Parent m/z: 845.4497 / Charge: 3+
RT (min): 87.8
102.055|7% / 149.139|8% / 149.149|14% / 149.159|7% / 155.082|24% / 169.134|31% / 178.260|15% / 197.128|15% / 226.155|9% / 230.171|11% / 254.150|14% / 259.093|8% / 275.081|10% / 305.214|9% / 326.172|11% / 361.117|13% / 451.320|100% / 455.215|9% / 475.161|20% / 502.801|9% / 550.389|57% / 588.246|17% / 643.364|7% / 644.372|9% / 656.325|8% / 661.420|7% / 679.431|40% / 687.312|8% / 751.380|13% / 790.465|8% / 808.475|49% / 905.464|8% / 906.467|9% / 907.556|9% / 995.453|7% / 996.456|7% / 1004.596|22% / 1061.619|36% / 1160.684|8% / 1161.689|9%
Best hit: GGC(+57.02)EAIVDTGTSLLVGPVEEVK(+304.21) [very strong, 99%]
Modified residues: carbamidomethylation on C3 and a TMTpro tag on K22 | Formula: C103[13C]7H185N25[15N]2O38S | Precursor neutral mass: 2533.327 Da | Order not shown by the fragments: G1-C3, E4-A5, D8-L14, P17-V18
Peaks accounted for:
451.320,y1
550.389,y2
679.431,y3
808.475,y4
1004.596,y6
502.801,y6^2+
1061.619,y7
1160.684,y8
275.081,b3
475.161,b5
588.246,b6
687.312,b7
661.420,y3-18
790.465,y4-18
155.082,internal-GP
169.134,internal-PV-28
197.128,internal-PV
254.150,internal-VGP
259.093,internal-EE
326.172,internal-PVE
361.117,internal-C(+57.02)EA
455.215,internal-PVEE
102.055,immonium E
305.214,cleaved tag
1161.689,y8 M+1

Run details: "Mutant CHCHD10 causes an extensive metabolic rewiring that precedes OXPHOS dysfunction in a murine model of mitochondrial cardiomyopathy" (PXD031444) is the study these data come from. The sample material stems from Mus musculus. Sample conditions: material: heart. Peptides were produced with trypsin as the protease. Instrument: Orbitrap Fusion Lumos, HCD.